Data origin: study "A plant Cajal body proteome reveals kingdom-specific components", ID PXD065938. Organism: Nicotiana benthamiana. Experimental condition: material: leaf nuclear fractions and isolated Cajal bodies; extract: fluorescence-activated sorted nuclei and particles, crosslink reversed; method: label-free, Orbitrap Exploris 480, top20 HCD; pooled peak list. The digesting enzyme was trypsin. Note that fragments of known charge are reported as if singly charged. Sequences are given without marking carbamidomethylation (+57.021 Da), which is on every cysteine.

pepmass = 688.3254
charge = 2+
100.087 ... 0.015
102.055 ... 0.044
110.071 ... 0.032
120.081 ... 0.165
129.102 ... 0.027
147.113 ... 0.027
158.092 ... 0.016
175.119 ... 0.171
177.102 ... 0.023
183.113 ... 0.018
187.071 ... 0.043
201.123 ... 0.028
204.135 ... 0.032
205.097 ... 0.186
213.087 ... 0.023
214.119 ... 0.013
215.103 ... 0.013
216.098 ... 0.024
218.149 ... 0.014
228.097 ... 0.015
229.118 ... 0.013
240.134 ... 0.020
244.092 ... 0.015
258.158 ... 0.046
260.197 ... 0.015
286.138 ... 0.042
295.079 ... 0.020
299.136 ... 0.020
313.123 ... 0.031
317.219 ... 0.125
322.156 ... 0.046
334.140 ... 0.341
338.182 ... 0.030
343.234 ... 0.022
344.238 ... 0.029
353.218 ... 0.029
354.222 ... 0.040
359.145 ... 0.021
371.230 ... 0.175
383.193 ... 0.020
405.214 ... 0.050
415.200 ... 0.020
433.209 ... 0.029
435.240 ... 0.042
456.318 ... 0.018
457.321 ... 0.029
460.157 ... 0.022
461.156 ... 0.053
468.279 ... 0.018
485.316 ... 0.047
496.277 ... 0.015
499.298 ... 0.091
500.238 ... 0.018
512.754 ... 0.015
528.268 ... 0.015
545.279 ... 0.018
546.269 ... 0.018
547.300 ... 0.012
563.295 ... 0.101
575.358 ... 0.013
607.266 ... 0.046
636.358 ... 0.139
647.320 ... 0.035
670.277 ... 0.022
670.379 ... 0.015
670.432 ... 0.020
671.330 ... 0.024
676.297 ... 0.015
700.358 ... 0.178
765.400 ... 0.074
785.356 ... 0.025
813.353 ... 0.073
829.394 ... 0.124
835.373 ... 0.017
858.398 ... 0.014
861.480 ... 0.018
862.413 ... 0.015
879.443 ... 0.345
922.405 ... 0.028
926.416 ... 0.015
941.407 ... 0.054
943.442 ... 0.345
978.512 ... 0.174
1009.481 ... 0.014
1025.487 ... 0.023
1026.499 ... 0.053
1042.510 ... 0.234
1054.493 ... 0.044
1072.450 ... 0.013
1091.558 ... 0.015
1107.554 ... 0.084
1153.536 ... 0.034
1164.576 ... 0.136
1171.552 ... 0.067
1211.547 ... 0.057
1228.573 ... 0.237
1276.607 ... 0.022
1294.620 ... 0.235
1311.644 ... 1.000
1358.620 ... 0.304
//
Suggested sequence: FGEVNEHQIM(+15.99)R, 0.99
Modified residues: oxidation on M10
Chemical formula: C58H90N18O19S
Calculated mass: 1374.6350 Da
Matched intensity: 57%
Cleavages seen: 10 of 10
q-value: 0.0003
Neutral mass: 1374.636 Da
Order not shown by the fragments: none
Explained peaks: [(175.12, "y1"), (322.16, "y2"), (435.24, "y3"), (563.30, "y4"), (700.36, "y5"), (829.39, "y6"), (415.20, "y6^2"), (943.44, "y7"), (1042.51, "y8"), (1171.55, "y9"), (1228.57, "y10"), (205.10, "b2"), (334.14, "b3"), (433.21, "b4"), (676.30, "b6"), (813.35, "b7"), (941.41, "b8"), (1054.49, "b9"), (158.09, "y1-NH3"), (258.16, "y2-CH4SO"), (499.30, "y4-CH4SO"), (546.27, "y4-NH3"), (636.36, "y5-CH4SO"), (765.40, "y6-CH4SO"), (879.44, "y7-CH4SO"), (926.42, "y7-NH3"), (978.51, "y8-CH4SO"), (1025.49, "y8-NH3"), (512.75, "y8-H2O^2"), (1107.55, "y9-CH4SO"), (1153.54, "y9-H2O"), (1164.58, "y10-CH4SO"), (1211.55, "y10-NH3"), (177.10, "a2"), (405.21, "a4"), (785.36, "a7"), (1026.50, "a9"), (286.14, "int. GEV"), (102.06, "immonium E"), (110.07, "immonium H"), (120.08, "immonium F")]